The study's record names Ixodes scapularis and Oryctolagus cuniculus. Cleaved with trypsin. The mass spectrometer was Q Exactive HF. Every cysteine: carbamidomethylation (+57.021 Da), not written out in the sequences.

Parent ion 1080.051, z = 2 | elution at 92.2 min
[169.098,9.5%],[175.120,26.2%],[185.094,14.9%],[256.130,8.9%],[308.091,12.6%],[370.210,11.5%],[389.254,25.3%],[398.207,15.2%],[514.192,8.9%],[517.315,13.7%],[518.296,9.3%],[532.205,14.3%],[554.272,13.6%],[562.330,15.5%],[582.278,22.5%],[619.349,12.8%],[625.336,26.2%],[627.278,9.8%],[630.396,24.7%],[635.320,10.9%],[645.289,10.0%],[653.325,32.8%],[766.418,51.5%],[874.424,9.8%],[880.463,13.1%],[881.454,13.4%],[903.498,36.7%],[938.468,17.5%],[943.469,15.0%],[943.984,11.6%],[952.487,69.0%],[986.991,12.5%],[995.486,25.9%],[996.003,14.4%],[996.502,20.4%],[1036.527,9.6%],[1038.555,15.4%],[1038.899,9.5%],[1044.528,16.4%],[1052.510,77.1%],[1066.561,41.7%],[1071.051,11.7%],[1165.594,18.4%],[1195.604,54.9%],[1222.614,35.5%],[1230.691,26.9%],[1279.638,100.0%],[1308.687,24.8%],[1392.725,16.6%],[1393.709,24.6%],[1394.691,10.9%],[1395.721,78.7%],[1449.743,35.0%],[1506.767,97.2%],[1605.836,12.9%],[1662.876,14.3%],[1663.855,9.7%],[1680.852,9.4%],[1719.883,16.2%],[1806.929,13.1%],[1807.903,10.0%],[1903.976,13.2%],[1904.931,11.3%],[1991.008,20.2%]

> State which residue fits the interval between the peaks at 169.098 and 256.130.
The gap amounts to 87.032; the matching residue is serine (S) at residue mass 87.032.

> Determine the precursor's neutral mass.
Evaluating 2 × (m/z − 1.00728) gives 2158.087 Da.

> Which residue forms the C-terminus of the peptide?
Arginine, symbol R.

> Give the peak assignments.
169.098	b2
175.120	y1
185.094	internal PS
256.130	b3
389.254	y3
398.207	internal PSGGV
518.296	y4
619.349	y5
625.336	a8
635.320	b8-18
653.325	b8
766.418	y6
880.463	b11
881.454	y7
938.468	y8
943.469	y21-18(2+)
943.984	y21-17(2+)
952.487	y21(2+)
986.991	y22-18(2+)
995.486	y9
996.003	y22(2+)
996.502	y22(2+)+i
1044.528	y23(2+)
1052.510	y10
1071.051	p-18(2+)
1165.594	y11
1222.614	y12
1279.638	y13
1392.725	y14
1449.743	y15
1506.767	y16
1605.836	y17
1662.876	y18
1719.883	y19
1806.929	y20
1903.976	y21
1991.008	y22

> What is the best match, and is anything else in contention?
1. APSPSGGVGGLGGLGGGDFTETLR - secure, 99%

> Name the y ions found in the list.
y1, y3, y4, y5, y6, y7, y8, y9, y10, y11, y12, y13, y14, y15, y16, y17, y18, y19, y20, y21, y22 and y23.